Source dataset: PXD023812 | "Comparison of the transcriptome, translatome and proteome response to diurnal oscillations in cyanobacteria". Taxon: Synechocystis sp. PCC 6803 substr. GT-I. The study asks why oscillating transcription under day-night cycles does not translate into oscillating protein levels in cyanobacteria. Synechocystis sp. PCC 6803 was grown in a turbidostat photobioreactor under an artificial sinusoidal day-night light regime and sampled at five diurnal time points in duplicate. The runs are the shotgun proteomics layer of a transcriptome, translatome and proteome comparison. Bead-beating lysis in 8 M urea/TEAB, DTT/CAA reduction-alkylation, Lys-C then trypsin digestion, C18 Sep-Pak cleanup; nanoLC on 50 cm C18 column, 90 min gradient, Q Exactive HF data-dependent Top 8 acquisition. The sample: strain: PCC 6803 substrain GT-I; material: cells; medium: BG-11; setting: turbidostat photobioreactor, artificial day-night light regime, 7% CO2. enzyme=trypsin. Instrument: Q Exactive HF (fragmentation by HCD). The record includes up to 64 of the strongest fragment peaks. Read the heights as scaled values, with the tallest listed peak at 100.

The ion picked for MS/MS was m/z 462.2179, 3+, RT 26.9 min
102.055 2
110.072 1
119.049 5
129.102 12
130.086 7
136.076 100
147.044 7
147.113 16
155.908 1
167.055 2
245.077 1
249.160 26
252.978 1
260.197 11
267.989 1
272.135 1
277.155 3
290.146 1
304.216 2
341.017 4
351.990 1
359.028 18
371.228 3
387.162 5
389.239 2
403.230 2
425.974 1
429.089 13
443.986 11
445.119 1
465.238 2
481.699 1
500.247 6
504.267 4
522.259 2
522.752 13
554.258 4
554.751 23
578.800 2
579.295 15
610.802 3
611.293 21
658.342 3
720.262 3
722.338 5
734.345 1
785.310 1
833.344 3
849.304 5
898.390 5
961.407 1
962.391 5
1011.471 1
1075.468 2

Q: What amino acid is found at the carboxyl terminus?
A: Lysine, i.e. K.

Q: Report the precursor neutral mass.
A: 1383.632 Da, calculated as (m/z − 1.00728) × 3.

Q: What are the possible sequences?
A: YLDRN[+0.9840]AM[+15.9949]DELK
How sure: 0.98
Alternative assignments: n/a

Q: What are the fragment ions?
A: 136.076 -> immonium Y, 249.160 -> a2, 554.751 -> y9++, 611.293 -> y10++, 147.113 -> y1, 579.295 -> y10-CH4SO++, 522.752 -> y9-CH4SO++, 129.102 -> y1-H2O, 260.197 -> y2, 130.086 -> y1-NH3, 500.247 -> int LDRN[+0.9840], 387.162 -> int DRN[+0.9840], 722.338 -> y6, 504.267 -> y4, 371.228 -> y3-H2O, 277.155 -> b2, 658.342 -> y6-CH4SO, 389.239 -> y3, 102.055 -> immonium E, 734.345 -> b6, 245.077 -> int DE, 272.135 -> int DR

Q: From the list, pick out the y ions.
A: y1, y2, y3, y4, y6, y9 and y10.